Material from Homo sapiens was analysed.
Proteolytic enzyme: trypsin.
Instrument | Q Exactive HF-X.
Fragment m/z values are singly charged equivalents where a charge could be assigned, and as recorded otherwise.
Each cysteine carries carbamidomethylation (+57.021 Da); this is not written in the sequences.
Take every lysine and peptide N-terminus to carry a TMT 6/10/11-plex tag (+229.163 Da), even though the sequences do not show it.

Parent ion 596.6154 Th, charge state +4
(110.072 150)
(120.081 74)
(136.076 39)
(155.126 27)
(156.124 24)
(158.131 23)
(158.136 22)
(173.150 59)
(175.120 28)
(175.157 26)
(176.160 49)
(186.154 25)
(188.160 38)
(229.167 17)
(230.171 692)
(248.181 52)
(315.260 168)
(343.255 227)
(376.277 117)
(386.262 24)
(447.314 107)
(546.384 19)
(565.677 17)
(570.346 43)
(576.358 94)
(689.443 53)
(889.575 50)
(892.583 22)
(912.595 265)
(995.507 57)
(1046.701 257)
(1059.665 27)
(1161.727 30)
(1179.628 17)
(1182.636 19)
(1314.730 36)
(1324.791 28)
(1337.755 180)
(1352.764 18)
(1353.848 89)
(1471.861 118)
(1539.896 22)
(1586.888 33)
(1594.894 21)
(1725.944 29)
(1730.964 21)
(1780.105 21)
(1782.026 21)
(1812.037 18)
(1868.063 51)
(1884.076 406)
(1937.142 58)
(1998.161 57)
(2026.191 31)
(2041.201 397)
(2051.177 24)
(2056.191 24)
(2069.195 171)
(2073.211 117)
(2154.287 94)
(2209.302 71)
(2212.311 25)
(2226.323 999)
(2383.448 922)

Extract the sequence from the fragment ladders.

A neutral mass of 2382.432 Da follows from the precursor at m/z 596.6154 with charge 4+.

y-ion ladder, read starting at the C-terminus, from H2O plus a proton (19.018):
y1 376.277: +357.259 = K(+229.16)
y2 447.314: +71.037 = A
y3 576.358: +129.044 = E
y4 689.443: +113.085 = L/I
y5 1046.701: +357.258 = K(+229.16)
y6 1161.727: +115.026 = D
y7 1324.791: +163.064 = Y
y8 1471.861: +147.070 = F
y9 1586.888: +115.027 = D
y11 2041.201: +454.313 = a gap (could be K(+229.16) + P, in either order)
Between the last y ion and the whole peptide (MH+): 342.24 = L/I with the terminal +229.16

b-ion ladder, read starting at the N-terminus, from a single proton (1.007):
b1 343.255: +342.248 = L/I with the terminal +229.16
b? 912.595: +569.340 = residues left unassigned
b? 1059.665: +147.070 = F
b? 1337.755: +278.090 = a gap (could be D + Y, or F + M, or M + M(+15.99), in either order)
b? 1937.142: +599.387 = residues left unassigned
From the last b ion up to MH+ less water: 428.29 = a gap (could be A + K(+229.16), in either order)

Putting the steps together: L<454.313>DFYDKLEAK. This is not a full sequence. L is written for L/I.

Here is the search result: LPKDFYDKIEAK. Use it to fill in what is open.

Gap 454.313 -> PK(tmt) (454.311)
Whole peptide: calculated 2382.433 Da, measured 2382.432.

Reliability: almost certain, 99%
Peaks accounted for: 120.081 Imm-F, 136.076 Imm-Y, 230.171 intact tag, 315.260 a(1), 343.255 b(1), 376.277 y(1), 447.314 y(2), 565.677 b(8)^3+, 570.346 PKD internal, 576.358 y(3), 689.443 y(4), 912.595 b(4), 995.507 PKDFYD internal, 1046.701 y(5), 1059.665 b(5), 1161.727 y(6), 1324.791 y(7), 1337.755 b(7), 1471.861 y(8), 1586.888 y(9), 1937.142 b(10), 2041.201 y(11), 2383.448 precursor